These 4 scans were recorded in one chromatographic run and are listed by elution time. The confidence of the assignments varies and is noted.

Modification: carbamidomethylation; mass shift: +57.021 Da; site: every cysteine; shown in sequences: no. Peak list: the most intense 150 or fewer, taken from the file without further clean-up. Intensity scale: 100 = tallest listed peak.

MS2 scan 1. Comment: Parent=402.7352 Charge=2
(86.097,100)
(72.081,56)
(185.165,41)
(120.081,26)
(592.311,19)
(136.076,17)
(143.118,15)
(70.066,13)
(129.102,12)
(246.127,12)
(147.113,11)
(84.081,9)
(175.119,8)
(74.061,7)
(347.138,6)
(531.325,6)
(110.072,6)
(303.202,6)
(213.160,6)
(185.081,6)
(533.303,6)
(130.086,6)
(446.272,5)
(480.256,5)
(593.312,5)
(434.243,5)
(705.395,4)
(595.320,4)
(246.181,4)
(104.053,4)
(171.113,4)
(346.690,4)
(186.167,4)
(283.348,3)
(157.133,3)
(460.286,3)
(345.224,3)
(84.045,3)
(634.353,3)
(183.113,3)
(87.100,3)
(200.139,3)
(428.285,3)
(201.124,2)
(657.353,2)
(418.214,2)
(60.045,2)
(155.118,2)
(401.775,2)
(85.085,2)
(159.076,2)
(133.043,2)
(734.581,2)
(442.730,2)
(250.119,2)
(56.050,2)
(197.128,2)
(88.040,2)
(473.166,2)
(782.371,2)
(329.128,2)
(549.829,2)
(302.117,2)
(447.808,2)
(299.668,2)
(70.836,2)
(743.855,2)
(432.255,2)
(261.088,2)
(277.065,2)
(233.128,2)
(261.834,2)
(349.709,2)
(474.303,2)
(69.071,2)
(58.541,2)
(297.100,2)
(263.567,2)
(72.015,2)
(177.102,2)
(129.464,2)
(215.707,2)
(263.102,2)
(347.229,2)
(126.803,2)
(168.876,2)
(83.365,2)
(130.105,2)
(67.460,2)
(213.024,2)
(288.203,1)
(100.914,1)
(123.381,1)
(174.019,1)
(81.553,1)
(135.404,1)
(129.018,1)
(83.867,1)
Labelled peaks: 147.113 (y1 +K); 246.181 (y2 +V); 303.202 (y3 +G); 434.243 (y4 +M); 592.311 (y6 +SA); 705.395 (y7 +I); 213.160 (b2 +VI); 129.102 (y1-H2O); 130.086 (y1-NH3); 185.165 (a2); 159.076 (int SA); 183.113 (int IS-H2O); 201.124 (int IS); 347.138 (int SAMG); 60.045 (imm S); 72.081 (imm V); 84.081 (imm K-NH3); 86.097 (imm L/I); 104.053 (imm M); 87.100 (imm L/I iso1); 130.105 (y1-H2O iso1); 186.167 (a2 iso1); 593.312 (y6 iso1)
Putative IDs: {"VISAMGVK": 0.85, "none of these": 0.15}
From protein: Medium-chain acyl-CoA ligase ACSF2, mitochondrial (ACSF2, E6ZI42)
Taxon: Dicentrarchus labrax
Precursor neutral mass: 803.456 Da

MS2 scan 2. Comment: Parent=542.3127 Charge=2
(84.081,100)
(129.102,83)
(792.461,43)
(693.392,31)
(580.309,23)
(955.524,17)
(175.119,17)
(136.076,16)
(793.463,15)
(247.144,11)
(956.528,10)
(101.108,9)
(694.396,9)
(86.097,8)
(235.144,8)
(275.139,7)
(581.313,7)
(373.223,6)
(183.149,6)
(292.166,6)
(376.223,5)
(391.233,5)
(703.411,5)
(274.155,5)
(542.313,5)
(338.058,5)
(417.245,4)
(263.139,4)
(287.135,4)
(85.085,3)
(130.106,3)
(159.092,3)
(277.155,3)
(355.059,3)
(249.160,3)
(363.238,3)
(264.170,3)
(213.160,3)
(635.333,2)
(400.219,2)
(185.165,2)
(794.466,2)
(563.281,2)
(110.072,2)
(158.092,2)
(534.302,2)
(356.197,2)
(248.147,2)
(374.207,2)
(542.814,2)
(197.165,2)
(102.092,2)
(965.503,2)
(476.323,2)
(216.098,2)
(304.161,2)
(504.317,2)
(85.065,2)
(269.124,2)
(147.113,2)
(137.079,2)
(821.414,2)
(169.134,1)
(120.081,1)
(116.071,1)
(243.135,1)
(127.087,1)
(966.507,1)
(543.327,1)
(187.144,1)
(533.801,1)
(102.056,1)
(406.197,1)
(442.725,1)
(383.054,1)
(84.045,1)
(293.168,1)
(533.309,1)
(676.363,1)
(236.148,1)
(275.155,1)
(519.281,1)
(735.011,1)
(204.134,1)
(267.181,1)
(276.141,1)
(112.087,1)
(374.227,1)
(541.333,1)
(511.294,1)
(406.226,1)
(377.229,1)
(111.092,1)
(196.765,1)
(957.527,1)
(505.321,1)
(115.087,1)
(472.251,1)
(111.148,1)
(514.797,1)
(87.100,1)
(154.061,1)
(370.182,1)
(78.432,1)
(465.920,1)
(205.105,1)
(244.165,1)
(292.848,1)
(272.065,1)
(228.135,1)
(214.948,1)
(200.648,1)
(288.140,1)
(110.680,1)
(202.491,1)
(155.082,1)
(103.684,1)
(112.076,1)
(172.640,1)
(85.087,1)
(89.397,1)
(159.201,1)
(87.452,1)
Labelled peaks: nothing assigned
Putative IDs: no reliable match
Precursor neutral mass: 1082.611 Da

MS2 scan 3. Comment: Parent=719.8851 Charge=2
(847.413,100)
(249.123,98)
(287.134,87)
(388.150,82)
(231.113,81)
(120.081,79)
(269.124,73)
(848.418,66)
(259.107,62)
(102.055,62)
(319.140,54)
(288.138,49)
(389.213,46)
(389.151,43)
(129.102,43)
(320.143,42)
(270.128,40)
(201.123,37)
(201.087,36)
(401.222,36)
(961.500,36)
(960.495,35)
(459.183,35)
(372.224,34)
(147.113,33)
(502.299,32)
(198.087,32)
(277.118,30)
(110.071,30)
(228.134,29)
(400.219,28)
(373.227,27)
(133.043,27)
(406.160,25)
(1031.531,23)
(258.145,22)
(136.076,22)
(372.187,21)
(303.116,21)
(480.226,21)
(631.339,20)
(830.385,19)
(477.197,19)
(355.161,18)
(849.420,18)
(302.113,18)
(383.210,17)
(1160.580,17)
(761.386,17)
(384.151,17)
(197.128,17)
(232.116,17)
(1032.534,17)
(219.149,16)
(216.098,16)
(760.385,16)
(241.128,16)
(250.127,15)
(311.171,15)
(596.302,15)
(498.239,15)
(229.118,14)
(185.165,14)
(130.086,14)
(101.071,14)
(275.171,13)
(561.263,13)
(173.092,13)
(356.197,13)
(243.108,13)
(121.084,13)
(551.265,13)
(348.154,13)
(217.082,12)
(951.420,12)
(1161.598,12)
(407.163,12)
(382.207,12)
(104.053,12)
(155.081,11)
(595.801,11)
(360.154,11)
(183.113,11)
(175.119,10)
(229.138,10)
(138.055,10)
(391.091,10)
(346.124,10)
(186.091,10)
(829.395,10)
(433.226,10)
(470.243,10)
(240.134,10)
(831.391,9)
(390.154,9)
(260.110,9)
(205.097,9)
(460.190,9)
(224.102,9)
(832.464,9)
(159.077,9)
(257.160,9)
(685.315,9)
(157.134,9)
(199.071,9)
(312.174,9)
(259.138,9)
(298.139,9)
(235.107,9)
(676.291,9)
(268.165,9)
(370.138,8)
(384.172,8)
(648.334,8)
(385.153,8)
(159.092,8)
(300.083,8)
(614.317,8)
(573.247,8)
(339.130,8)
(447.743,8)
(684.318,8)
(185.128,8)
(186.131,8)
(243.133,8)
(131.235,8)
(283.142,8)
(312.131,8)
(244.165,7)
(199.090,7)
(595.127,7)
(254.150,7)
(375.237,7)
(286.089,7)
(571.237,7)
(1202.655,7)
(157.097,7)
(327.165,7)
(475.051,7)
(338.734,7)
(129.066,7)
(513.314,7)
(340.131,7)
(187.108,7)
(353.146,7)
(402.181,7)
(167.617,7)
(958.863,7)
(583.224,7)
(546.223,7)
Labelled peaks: nothing assigned
Putative IDs: not identified
Precursor neutral mass: 1437.756 Da

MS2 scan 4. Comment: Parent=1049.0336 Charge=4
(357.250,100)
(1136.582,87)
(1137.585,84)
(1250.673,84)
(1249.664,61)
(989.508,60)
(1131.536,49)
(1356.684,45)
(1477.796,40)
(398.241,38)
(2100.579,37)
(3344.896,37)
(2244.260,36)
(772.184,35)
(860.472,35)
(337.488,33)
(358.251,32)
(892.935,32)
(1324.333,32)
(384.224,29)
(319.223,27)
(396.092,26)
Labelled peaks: nothing assigned
Putative IDs: unassigned
Precursor neutral mass: 4192.105 Da

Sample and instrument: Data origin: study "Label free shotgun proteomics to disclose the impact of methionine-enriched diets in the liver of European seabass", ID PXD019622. Sampled organism(s): Dicentrarchus labrax. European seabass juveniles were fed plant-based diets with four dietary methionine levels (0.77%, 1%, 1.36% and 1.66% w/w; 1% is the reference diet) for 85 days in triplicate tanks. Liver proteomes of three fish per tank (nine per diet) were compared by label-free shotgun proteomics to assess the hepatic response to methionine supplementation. Experimental condition: material: liver; time: 85 days of feeding. Cleavage enzyme: trypsin. The instrument used was Q Exactive.